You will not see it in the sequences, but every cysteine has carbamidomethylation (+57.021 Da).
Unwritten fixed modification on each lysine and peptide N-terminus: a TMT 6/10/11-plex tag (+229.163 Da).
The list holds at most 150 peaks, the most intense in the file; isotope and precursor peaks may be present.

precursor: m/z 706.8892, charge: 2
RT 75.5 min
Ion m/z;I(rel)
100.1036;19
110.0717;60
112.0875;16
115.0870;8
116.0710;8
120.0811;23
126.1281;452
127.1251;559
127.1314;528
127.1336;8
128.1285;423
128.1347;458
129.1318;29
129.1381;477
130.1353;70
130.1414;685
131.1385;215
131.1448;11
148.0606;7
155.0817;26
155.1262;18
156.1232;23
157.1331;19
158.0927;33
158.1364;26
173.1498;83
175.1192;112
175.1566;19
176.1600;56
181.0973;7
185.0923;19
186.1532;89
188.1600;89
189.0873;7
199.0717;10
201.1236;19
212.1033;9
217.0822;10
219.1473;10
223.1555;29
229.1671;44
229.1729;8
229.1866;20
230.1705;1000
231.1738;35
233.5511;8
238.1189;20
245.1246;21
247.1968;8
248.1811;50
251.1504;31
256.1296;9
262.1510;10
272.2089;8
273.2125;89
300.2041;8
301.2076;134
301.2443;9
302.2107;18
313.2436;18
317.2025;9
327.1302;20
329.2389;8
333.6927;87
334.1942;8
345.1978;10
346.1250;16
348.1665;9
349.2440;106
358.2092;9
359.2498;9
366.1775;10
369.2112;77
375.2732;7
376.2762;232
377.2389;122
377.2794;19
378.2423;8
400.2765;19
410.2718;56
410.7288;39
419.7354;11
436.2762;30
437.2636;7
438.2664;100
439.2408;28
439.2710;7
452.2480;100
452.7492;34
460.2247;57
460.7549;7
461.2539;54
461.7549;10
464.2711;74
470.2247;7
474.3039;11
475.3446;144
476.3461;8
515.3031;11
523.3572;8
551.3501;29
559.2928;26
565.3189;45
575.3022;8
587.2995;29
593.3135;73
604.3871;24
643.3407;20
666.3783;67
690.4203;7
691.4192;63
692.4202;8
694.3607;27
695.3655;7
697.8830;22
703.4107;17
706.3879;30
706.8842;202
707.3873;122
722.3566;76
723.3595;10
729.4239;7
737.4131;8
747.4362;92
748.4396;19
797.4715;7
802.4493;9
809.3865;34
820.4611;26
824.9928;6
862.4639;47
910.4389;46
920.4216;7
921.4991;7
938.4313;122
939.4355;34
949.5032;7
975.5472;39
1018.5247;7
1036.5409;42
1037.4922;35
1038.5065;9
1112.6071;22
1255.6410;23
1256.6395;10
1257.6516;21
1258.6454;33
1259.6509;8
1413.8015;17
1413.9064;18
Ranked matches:
  FSEESEVK - 0.99
Modified residues: only the fixed ones; Monoisotopic mass: 1411.7601 Da; Explained intensity: 71%; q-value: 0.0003; Residues whose order the peaks leave open: none
Annotated peaks:
  376.2762 y1
  475.3446 y2
  604.3871 y3
  691.4192 y4
  820.4611 y5
  949.5032 y6
  1036.5409 y7
  377.2389 b1
  464.2711 b2
  593.3135 b3
  722.3566 b4
  809.3865 b5
  938.4313 b6
  1037.4922 b7
  359.2498 y1-17
  802.4493 y5-18
  1018.5247 y7-18
  575.3022 b3-18
  920.4216 b6-18
  349.2440 a1
  436.2762 a2
  565.3189 a3
  694.3607 a4
  910.4389 a6
  697.8830 precursor-18^2+
  706.8842 precursor^2+
  346.1250 internal SEE
  120.0811 imm. F
  230.1705 tag ion
  126.1281 reporter
  127.1251 reporter
  127.1314 reporter
  127.1336 reporter
  128.1285 reporter
  128.1347 reporter
  129.1318 reporter
  129.1381 reporter
  130.1353 reporter
  130.1414 reporter
  131.1385 reporter
  131.1448 reporter
  231.1738 tag ion M+1
  377.2794 y1 M+1
  378.2423 b1 M+1
  476.3461 y2 M+1
  692.4202 y4 M+1
  695.3655 a4 M+1
  707.3873 precursor^2+ M+1
  723.3595 b4 M+1
  939.4355 b6 M+1

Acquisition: The sample originates from Emiliania huxleyi. Digest: trypsin. Fragmentation: HCD; instrument: Q Exactive HF.